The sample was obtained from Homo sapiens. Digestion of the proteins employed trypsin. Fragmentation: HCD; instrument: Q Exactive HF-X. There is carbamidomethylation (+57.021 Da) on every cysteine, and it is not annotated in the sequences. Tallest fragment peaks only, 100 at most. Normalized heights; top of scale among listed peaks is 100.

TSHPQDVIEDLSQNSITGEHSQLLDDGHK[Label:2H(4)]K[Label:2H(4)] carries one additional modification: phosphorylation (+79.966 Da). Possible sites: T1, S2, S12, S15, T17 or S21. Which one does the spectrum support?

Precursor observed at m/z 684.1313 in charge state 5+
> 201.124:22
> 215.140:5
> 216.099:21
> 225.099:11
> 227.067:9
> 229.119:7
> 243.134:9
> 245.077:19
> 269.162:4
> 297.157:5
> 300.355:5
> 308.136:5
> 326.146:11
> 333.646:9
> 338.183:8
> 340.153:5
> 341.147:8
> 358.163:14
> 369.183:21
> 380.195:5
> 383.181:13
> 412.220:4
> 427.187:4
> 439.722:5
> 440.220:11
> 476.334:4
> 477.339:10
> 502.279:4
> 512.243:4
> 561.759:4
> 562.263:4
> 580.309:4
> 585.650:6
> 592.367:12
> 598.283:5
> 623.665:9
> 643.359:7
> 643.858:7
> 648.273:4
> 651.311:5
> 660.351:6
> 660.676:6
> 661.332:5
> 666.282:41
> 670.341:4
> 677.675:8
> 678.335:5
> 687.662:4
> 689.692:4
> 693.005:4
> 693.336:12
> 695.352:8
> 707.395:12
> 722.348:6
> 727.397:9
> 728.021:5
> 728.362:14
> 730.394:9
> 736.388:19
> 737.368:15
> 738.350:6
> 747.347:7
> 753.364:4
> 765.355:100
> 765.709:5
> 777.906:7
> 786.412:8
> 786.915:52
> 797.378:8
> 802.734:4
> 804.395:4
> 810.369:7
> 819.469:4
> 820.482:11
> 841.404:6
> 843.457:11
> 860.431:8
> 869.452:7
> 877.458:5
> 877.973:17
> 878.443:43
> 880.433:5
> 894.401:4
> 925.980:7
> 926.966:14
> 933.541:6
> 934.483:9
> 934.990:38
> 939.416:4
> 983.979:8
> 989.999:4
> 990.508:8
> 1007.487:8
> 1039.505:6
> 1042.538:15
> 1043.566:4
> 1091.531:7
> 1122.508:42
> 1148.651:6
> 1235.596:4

Modification at S15 explains y14++ at 786.915 and y15++ at 843.457; modification at T17 does not. S15, not S12, is consistent with y16++ at 926.966 and y17++ at 983.979. Fits S15, not S21: y13++ at 736.388, y14++ at 786.915 and y15++ at 843.457. With the modification at S15, the peptide reads TSHPQDVIEDLSQNS[Phospho]ITGEHSQLLDDGHK[Label:2H(4)]K[Label:2H(4)].

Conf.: 95%
Identified fragments: {"201.12": "internal LS", "215.14": "internal IT", "216.10": "internal SQ", "225.10": "internal SH", "227.07": "internal ED-H2O", "229.12": "internal DL", "243.13": "internal IE", "245.08": "internal ED", "308.14": "b3-H2O", "326.15": "b3", "333.65": "b6++", "340.15": "internal IED-H2O", "341.15": "internal PQD", "358.16": "internal IED", "383.18": "b7++", "439.72": "b8++", "477.34": "y4", "561.76": "b10++", "562.26": "b10++ M+1", "592.37": "y5", "643.36": "y11++", "643.86": "y11++ M+1", "648.27": "b6-H2O", "666.28": "b6", "707.40": "y6", "727.40": "y13-H2O++", "728.02": "y19+++", "736.39": "y13++", "747.35": "b7-H2O", "765.36": "b7", "765.71": "y20+++", "777.91": "y14-H2O++", "786.92": "y14++", "820.48": "y7", "843.46": "y15++", "860.43": "b8-H2O", "877.97": "y16-H3PO4++", "878.44": "b8", "926.97": "y16++", "934.99": "y17-H3PO4++", "983.98": "y17++", "1007.49": "b9", "1039.51": "y18-NH3++", "1042.54": "y19-H3PO4++", "1091.53": "y19++", "1122.51": "b10", "1148.65": "y10", "1235.60": "b11"}